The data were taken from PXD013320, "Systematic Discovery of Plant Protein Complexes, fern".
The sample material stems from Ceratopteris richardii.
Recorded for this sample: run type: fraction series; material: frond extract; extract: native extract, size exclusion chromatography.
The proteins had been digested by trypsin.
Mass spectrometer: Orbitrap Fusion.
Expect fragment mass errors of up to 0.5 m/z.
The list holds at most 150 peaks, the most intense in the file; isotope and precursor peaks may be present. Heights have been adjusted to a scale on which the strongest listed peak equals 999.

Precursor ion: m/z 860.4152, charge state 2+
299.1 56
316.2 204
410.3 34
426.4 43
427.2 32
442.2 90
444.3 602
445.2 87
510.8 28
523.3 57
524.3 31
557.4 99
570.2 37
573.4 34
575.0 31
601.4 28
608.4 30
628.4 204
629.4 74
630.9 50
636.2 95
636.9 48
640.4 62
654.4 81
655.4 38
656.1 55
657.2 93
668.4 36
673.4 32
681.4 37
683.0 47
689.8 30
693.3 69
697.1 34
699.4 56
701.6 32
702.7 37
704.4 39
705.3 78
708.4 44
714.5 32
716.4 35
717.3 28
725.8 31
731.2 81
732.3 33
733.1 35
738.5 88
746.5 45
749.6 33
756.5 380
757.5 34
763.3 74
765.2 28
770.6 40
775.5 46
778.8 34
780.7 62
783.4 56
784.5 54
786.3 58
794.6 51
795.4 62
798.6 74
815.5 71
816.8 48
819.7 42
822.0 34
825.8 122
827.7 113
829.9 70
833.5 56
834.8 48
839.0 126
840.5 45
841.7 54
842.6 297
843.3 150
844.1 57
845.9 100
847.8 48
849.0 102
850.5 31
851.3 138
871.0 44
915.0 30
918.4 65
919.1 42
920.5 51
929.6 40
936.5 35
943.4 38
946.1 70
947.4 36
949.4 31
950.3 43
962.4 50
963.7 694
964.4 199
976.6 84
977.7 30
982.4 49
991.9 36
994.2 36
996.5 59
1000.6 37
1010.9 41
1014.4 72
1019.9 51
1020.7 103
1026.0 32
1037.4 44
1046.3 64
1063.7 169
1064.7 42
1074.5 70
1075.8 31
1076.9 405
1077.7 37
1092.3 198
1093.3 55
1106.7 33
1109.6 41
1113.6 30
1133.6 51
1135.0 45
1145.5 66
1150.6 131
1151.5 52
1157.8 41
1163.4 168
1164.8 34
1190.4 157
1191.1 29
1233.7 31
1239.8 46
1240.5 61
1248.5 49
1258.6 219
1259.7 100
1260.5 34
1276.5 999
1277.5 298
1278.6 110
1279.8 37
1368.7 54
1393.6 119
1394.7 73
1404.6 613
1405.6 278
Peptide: YYDQSSGYGAAIKPSL (99%)
Modifications: none | Molecular formula: C78H114N18O26 | Matched intensity: 45% | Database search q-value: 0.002 | Protein: chitinase (KP509_25G014500, A0A8T2RP20) | Species: Ceratopteris richardii | Observed mass: 1718.816 Da | Cleavage: one end was not made by the enzyme | Residues the ladder does not order: G7-Y8, P14-L16
Fragment matches:
  316.2 y3
  444.3 y4
  557.4 y5
  628.4 y6
  699.4 y7
  756.5 y8
  976.6 y10
  1063.7 y11
  1150.6 y12
  1393.6 y14
  442.2 b3
  570.2 b4
  657.2 b5
  1092.3 b10
  1163.4 b11
  1276.5 b12
  1404.6 b13
  738.5 y8-H2O
  1133.6 y12-NH3
  783.4 b7-H2O
  1074.5 b10-H2O
  1145.5 b11-H2O
  1258.6 b12-H2O
  851.3 prec-H2O^2
  445.2 y4 M+1
  629.4 y6 M+1
  757.5 y8 M+1
  977.7 y10 M+1
  1064.7 y11 M+1
  1093.3 b10 M+1
  1151.5 y12 M+1
  1259.7 b12-H2O M+1
  1277.5 b12 M+1
  1394.7 y14 M+1
  1405.6 b13 M+1